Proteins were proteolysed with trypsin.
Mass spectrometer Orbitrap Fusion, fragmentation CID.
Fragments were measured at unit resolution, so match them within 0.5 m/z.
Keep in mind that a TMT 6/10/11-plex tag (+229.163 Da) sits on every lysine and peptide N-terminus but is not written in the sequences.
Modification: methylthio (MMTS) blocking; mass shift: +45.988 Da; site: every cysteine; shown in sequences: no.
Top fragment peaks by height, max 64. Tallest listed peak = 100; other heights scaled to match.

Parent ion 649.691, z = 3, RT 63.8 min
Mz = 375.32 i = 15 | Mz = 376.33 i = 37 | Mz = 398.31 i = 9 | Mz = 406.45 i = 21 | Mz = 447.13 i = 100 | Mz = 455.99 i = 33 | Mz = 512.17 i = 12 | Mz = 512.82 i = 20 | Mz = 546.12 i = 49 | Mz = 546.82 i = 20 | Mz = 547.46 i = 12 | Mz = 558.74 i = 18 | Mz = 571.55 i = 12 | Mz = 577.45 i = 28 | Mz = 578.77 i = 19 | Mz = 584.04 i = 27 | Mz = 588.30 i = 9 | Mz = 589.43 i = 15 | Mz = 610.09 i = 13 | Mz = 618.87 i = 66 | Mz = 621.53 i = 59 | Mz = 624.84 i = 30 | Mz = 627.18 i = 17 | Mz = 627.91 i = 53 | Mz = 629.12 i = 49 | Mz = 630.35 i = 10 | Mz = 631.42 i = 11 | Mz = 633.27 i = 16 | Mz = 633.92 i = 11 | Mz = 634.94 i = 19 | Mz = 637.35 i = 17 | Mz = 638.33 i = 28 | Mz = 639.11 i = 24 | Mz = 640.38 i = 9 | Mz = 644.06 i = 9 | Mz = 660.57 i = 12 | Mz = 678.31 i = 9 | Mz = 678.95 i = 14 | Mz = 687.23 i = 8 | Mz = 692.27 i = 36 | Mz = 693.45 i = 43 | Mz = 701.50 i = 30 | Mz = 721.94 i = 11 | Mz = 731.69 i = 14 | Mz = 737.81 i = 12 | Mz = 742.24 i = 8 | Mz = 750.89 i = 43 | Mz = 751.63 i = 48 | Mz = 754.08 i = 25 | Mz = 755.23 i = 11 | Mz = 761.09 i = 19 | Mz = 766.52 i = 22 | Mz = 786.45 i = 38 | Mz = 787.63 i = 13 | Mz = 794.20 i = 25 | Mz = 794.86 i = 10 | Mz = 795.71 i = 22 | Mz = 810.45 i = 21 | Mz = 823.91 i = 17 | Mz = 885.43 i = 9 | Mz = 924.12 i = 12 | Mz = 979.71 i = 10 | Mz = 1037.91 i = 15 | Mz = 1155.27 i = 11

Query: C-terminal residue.
Lysine (K).

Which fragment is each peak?
* 376.33 = y1
* 447.13 = y2
* 455.99 = b6^2
* 512.82 = b7^2
* 546.12 = y3
* 577.45 = b8^2
* 618.87 = b9-H2O^2
* 627.91 = b9^2
* 692.27 = b10-H2O^2
* 693.45 = y4
* 701.50 = b10^2
* 750.89 = b11^2
* 786.45 = b12^2
* 794.20 = y5

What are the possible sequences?
CLHPLANETFVAK
Confidence in the match: very strong, 99%

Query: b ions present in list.
b6, b7, b8, b9, b10, b11 and b12.